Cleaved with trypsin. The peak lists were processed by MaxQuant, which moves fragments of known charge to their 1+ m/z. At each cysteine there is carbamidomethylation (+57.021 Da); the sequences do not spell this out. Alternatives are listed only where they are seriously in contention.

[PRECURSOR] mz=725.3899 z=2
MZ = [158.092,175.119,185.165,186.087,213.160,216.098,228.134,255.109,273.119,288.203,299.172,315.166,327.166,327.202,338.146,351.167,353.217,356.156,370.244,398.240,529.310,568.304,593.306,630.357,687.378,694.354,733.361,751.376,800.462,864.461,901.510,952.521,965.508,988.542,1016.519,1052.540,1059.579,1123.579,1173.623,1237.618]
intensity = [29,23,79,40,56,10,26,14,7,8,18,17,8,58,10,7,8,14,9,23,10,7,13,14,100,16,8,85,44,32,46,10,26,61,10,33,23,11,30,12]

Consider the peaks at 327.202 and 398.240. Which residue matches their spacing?
The difference is 71.038, which corresponds to alanine (A), residue mass 71.037.

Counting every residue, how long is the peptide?
14 residues long.

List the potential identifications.
VLNASTIGTSAM[+15.9949]LR (prob. 99%)

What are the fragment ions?
175.119 is y1; 288.203 is y2; 593.306 is y5; 694.354 is y6; 751.376 is y7; 864.461 is y8; 965.508 is y9; 1052.540 is y10; 1123.579 is y11; 1237.618 is y12; 213.160 is b2; 327.202 is b3; 398.240 is b4; 158.092 is y1-17; 529.310 is y5-64; 630.357 is y6-64; 687.378 is y7-64; 733.361 is y7-18; 800.462 is y8-64; 901.510 is y9-64; 988.542 is y10-64; 1059.579 is y11-64; 1173.623 is y12-64; 568.304 is b6-18; 185.165 is a2; 370.244 is a4; 186.087 is NA internal; 228.134 is LN internal; 255.109 is NAS-18 internal; 273.119 is NAS internal; 299.172 is LNA internal

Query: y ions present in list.
y1, y2, y5, y6, y7, y8, y9, y10, y11 and y12.

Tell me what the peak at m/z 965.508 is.
At m/z 965.508: y9, corresponding to the last 9 residues (TIGTSAMLR), charge 1+.

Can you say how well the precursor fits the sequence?
Computed m/z 725.3901, giving -0.3 ppm error.

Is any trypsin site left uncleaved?
None were missed.